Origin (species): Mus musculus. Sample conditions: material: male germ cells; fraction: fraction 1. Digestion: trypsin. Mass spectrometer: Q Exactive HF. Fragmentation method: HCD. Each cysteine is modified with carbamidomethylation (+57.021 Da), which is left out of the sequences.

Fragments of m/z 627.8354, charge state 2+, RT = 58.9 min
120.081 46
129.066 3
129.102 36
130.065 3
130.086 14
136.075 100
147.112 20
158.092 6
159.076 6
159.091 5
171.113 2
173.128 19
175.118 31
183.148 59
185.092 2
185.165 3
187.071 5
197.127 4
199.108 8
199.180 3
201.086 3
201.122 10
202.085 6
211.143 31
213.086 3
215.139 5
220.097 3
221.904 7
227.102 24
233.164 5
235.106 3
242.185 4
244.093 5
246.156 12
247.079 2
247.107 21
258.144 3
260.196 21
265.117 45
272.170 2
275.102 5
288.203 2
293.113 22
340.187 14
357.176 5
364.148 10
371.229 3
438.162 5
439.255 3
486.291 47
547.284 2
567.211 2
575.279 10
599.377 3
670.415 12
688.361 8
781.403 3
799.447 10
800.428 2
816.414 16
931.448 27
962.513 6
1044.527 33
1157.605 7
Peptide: PIIDQLAEEAR
Confidence: secure
Alternatives: none
Modifications: none
Elemental formula: C54H91N15O19
Calculated monoisotopic mass: 1253.6616 Da
Intensity explained: 29%
Backbone bonds with an ion: 8 of 10
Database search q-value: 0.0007
Precursor neutral mass: 1253.656 Da
Peptide ends: one end was not made by the enzyme
Interpreted peaks:
120.081 46 n/a
129.066 3 n/a
129.102 36 n/a
130.065 3 n/a
130.086 14 n/a
136.075 100 n/a
147.112 20 n/a
158.092 6 y1-NH3
159.076 6 n/a
159.091 5 n/a
171.113 2 n/a
173.128 19 n/a
175.118 31 y1
183.148 59 a2
185.092 2 n/a
185.165 3 n/a
187.071 5 n/a
197.127 4 n/a
199.108 8 n/a
199.180 3 n/a
201.086 3 n/a
201.122 10 n/a
202.085 6 n/a
211.143 31 b2
213.086 3 n/a
215.139 5 n/a
220.097 3 n/a
221.904 7 n/a
227.102 24 n/a
233.164 5 n/a
235.106 3 n/a
242.185 4 n/a
244.093 5 n/a
246.156 12 y2
247.079 2 n/a
247.107 21 n/a
258.144 3 n/a
260.196 21 n/a
265.117 45 n/a
272.170 2 n/a
275.102 5 n/a
288.203 2 n/a
293.113 22 n/a
340.187 14 n/a
357.176 5 int. IDQ
364.148 10 n/a
371.229 3 n/a
438.162 5 n/a
439.255 3 b4
486.291 47 n/a
547.284 2 n/a
567.211 2 n/a
575.279 10 y5
599.377 3 n/a
670.415 12 n/a
688.361 8 y6
781.403 3 n/a
799.447 10 n/a
800.428 2 n/a
816.414 16 y7
931.448 27 y8
962.513 6 n/a
1044.527 33 y9
1157.605 7 y10